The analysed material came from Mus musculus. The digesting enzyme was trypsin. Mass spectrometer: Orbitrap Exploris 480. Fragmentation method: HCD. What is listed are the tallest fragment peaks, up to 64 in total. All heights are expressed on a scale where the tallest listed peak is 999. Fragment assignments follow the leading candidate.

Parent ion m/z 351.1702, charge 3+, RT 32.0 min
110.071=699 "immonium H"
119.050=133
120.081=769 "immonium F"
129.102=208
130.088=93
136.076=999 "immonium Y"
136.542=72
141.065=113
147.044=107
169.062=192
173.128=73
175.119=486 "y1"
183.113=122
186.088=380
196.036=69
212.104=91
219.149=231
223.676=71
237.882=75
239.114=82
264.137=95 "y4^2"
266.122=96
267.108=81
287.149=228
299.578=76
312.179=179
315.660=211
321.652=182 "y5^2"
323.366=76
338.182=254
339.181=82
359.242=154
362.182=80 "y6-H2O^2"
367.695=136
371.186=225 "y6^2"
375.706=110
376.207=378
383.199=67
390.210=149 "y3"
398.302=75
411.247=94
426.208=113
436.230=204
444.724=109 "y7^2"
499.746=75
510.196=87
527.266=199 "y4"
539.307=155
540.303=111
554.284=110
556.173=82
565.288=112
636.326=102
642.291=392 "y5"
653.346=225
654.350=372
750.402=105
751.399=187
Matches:
- YFVDHNTR	99%
Modifications: none | Bonds covered: 6 of 7 | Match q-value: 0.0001